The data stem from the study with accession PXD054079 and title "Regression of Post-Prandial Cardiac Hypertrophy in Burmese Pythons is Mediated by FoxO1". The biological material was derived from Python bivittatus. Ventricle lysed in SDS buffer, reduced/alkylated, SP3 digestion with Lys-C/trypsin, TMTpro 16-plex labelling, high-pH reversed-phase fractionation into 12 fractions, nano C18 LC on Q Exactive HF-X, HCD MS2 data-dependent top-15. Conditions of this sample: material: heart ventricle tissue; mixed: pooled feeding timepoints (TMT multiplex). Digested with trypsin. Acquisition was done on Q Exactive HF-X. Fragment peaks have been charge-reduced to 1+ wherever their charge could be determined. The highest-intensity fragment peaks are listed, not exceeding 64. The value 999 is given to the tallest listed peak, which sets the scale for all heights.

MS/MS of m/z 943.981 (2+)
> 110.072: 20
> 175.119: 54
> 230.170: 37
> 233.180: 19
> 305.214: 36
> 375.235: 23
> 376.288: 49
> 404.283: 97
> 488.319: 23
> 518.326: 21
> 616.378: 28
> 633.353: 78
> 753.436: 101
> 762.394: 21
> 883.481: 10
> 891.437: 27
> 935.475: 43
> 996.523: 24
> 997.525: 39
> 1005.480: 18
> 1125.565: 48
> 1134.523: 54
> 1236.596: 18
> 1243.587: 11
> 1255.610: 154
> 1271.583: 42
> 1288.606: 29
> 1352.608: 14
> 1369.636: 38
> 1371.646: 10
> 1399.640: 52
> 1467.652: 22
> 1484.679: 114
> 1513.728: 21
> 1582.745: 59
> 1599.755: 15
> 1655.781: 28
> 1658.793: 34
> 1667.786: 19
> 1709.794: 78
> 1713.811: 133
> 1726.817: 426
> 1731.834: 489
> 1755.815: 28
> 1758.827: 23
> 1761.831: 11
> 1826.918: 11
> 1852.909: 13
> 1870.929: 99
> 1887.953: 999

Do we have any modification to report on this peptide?
Yes. To report: a TMTpro tag on the N-terminus.

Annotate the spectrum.
110.072 (immonium H), 175.119 (y1), 305.214 (whole tag), 375.235 (y3), 376.288 (a1), 404.283 (b1), 488.319 (y4), 518.326 (b2), 616.378 (y5), 633.353 (b3), 753.436 (y6), 762.394 (b4), 891.437 (b5), 935.475 (parent-NH3++), 996.523 (y8), 1005.480 (b6), 1125.565 (y9), 1134.523 (b7), 1236.596 (y10-H2O), 1243.587 (a8), 1271.583 (b8), 1352.608 (y11-NH3), 1369.636 (y11), 1371.646 (a9), 1399.640 (b9), 1599.755 (b11)

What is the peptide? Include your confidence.
#1 (+304.21)-VNDEENEHQLSLR 0.99